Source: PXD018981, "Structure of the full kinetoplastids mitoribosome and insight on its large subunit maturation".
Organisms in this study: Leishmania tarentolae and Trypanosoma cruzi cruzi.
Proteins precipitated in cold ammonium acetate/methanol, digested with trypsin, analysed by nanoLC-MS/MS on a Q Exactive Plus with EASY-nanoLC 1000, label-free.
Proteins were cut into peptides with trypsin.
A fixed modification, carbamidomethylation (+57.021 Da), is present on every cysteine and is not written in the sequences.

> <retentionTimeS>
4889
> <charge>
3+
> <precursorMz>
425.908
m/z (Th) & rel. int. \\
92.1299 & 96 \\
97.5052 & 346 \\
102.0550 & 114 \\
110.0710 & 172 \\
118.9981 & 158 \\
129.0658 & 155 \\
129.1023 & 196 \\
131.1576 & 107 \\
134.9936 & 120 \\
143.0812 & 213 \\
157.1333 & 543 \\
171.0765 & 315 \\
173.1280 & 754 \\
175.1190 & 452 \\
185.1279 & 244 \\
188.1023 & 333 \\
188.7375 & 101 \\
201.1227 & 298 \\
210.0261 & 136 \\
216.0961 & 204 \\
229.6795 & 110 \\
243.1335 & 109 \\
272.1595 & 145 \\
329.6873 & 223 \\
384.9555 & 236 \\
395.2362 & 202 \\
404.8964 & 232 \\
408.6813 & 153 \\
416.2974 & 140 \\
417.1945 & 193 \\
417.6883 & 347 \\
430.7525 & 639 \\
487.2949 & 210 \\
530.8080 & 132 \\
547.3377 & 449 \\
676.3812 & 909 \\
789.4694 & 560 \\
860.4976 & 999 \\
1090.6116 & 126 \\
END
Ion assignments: 102.0550 (imm(E)), 157.1333 (internal IA-CO), 173.1280 (internal SI-CO), 175.1190 (y1), 185.1279 (internal IA), 188.1023 (a2), 201.1227 (internal SI), 216.0961 (b2), 243.1335 (internal IE), 272.1595 (internal SIA), 329.6873 (y5-H2O++), 395.2362 (y6++), 416.2974 (y3), 430.7525 (y7++), 487.2949 (y8++), 530.8080 (y9++), 547.3377 (y4), 676.3812 (y5), 789.4694 (y6), 860.4976 (y7)
Top hit: NTSIAIEMIKR - 0.99
Modified residues: none | Calculated mass: 1274.7017 Da | Share of listed intensity explained: 69% | Backbone bonds with an ion: 8 of 10 | Measured neutral mass: 1274.702 Da | Residues the ladder does not order: N1-T2, I9-K10